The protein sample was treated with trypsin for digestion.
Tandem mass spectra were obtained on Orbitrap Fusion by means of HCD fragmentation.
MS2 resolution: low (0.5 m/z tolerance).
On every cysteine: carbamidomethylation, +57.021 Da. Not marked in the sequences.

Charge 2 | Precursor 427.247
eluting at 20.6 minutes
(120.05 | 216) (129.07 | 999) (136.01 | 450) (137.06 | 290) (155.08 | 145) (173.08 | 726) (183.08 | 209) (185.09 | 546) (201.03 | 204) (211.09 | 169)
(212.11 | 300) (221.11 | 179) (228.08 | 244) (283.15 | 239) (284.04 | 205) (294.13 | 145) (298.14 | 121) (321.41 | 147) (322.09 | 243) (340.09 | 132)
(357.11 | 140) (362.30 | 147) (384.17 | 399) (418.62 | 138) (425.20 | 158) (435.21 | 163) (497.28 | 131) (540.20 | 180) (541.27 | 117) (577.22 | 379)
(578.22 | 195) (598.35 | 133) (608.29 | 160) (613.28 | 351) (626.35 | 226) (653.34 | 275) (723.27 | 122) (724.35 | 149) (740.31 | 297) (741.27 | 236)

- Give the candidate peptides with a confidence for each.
  #1 LNELTAGK(+8.01) [0.99]

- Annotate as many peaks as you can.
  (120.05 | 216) [unassigned] (129.07 | 999) [unassigned] (136.01 | 450) [unassigned] (137.06 | 290) [unassigned] (155.08 | 145) [y(1)] (173.08 | 726) [unassigned] (183.08 | 209) [unassigned] (185.09 | 546) [unassigned] (201.03 | 204) [unassigned] (211.09 | 169) [b(2)-NH3]
(212.11 | 300) [y(2)] (221.11 | 179) [unassigned] (228.08 | 244) [b(2)] (283.15 | 239) [y(3)] (284.04 | 205) [unassigned] (294.13 | 145) [unassigned] (298.14 | 121) [unassigned] (321.41 | 147) [unassigned] (322.09 | 243) [unassigned] (340.09 | 132) [b(3)-NH3]
(357.11 | 140) [b(3)] (362.30 | 147) [unassigned] (384.17 | 399) [y(4)] (418.62 | 138) [unassigned] (425.20 | 158) [unassigned] (435.21 | 163) [unassigned] (497.28 | 131) [y(5)] (540.20 | 180) [unassigned] (541.27 | 117) [unassigned] (577.22 | 379) [unassigned]
(578.22 | 195) [unassigned] (598.35 | 133) [unassigned] (608.29 | 160) [y(6)-H2O] (613.28 | 351) [unassigned] (626.35 | 226) [y(6)] (653.34 | 275) [unassigned] (723.27 | 122) [unassigned] (724.35 | 149) [unassigned] (740.31 | 297) [y(7)] (741.27 | 236) [unassigned]